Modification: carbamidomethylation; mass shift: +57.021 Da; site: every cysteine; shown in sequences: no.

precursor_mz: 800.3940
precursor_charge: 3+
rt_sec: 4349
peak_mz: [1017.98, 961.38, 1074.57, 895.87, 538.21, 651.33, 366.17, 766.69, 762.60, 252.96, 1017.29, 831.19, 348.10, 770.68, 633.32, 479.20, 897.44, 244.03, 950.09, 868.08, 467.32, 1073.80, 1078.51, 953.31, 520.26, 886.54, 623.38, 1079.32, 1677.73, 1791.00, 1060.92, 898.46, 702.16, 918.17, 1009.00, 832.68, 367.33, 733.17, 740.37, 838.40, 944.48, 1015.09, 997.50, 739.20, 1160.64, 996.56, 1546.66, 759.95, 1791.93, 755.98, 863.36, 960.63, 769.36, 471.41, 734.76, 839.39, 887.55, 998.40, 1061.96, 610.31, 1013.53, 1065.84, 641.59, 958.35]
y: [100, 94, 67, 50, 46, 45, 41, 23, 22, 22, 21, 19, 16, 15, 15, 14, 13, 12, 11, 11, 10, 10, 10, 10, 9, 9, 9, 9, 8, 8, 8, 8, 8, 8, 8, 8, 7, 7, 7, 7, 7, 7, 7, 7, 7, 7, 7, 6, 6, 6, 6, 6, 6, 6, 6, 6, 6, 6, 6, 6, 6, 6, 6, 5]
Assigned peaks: y2 +PQ 244.03 | y6 770.68 | y11 2+ 702.16 | y12 2+ +E 766.69 | y13 2+ +E 831.19 | y14 2+ +E 895.87 | y15 2+ +M 961.38 | y16 2+ +L 1017.98 | y17 2+ +L 1073.80 | b2 +DH 252.96 | b3 +L 366.17 | b4 +L 479.20 | b5 +M 610.31 | b6 +E 739.20 | b7 +E 868.08 | b8 +E 997.50 | b9 +Y 1160.64 | b17 2+ 1078.51 | y4-H2O 467.32 | y5-H2O 623.38 | y14-H2O 2+ 886.54 | b3-H2O 348.10 | b3 M+1 367.33
Best hit: DHLLMEEEYVQNQERLKPQ (very high, 99%)
Mass error: +0.6 ppm
Explained intensity: 52%
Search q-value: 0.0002
Residues the ladder does not order: D1-H2, V10-Q13, E14-K17, P18-Q19

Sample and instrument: organism=Schizosaccharomyces pombe OY26. Recorded for this sample: strain: oy26; material: whole cell lysate; extract: in-gel digest with AspN. For digestion, Asp-N was used. Precursors were fragmented using CID; instrument: LTQ Orbitrap Elite. Fragment m/z values are accurate only to about 0.5.